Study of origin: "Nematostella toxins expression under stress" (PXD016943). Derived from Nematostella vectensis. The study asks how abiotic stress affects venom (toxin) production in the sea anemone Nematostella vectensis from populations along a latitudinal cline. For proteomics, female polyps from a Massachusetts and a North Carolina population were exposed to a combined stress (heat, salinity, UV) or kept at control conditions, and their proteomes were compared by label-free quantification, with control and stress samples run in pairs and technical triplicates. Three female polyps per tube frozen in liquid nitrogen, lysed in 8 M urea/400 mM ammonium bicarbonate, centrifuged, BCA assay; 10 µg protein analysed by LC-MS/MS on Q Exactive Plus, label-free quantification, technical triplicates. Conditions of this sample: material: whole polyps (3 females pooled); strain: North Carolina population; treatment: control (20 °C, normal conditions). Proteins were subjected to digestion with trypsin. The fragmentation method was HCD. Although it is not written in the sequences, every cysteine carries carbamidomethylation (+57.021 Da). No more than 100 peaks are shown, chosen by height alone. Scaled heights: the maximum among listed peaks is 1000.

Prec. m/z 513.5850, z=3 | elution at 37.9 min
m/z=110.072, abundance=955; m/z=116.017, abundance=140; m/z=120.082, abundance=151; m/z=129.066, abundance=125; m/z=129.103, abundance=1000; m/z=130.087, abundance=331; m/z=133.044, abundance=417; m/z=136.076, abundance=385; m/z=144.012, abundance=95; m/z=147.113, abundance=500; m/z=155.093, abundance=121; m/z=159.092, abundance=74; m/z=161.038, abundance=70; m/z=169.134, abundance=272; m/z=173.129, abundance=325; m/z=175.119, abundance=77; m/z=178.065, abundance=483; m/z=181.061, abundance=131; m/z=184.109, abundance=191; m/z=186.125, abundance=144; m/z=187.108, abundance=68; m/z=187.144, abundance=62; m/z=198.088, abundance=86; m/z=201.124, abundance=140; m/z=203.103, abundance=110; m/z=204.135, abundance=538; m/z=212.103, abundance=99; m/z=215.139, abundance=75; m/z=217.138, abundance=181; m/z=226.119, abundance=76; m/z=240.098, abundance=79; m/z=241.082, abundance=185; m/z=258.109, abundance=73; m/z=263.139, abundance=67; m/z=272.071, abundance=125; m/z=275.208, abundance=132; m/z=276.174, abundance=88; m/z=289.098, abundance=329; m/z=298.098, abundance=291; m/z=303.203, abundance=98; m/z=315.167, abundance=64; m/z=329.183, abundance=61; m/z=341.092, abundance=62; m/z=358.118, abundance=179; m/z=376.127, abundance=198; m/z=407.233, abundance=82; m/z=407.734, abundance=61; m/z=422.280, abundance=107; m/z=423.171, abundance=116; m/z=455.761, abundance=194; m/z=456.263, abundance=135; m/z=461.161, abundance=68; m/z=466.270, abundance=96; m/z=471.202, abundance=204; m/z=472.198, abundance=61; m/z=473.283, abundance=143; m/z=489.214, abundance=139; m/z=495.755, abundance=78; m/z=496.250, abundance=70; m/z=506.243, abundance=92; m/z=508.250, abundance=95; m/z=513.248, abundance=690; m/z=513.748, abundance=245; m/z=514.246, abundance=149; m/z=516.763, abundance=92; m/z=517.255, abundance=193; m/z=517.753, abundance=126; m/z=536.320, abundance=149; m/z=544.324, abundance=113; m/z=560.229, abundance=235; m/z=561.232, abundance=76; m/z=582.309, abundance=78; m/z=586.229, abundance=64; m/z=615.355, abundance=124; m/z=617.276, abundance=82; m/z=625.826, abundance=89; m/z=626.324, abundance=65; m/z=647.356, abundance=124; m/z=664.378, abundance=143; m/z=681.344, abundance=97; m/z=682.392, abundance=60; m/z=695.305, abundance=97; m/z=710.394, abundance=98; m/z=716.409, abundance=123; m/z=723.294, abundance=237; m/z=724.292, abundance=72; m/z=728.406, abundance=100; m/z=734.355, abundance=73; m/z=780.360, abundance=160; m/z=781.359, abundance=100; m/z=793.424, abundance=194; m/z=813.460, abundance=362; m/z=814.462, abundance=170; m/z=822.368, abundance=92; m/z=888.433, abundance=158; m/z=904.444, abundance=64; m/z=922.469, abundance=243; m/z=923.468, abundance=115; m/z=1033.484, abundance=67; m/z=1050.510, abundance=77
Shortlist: {"CQSLQEEQNFKK": "99%"}
PTMs: only the fixed ones
Formula: C64H103N19O23S
Monoisotopic mass: 1537.7195 Da
Error: +8.9 ppm
Matched intensity: 35%
Backbone bonds with an ion: 10 of 11
Protein: Lamin (NEMVEDRAFT_v1g170348, A7SGD1)
Precursor neutral mass: 1537.733 Da
Stretches of unproven order: C1-Q2
What each peak is:
| m/z | ion |
|---|---|
| 147.113 | y1 +K |
| 275.208 | y2 +K |
| 422.280 | y3 +F |
| 536.320 | y4 +N |
| 664.378 | y5 +Q |
| 793.424 | y6 +E |
| 922.469 | y7 +E |
| 1050.510 | y8 +Q |
| 582.309 | y9^2+ +L |
| 625.826 | y10^2+ +S |
| 289.098 | b2 +CQ |
| 376.127 | b3 +S |
| 489.214 | b4 +L |
| 617.276 | b5 +Q |
| 129.103 | y1-18 |
| 130.087 | y1-17 |
| 647.356 | y5-17 |
| 904.444 | y7-18 |
| 1033.484 | y8-17 |
| 516.763 | y8-18^2+ |
| 517.255 | y8-17^2+ |
| 681.344 | y11-17^2+ |
| 272.071 | b2-17 |
| 358.118 | b3-18 |
| 471.202 | b4-18 |
| 133.044 | a1 |
| 329.183 | internal QSL |
| 120.082 | F immonium |
| 517.753 | y8-17^2+ 13C |
| 626.324 | y10^2+ 13C |
| 923.468 | y7 13C |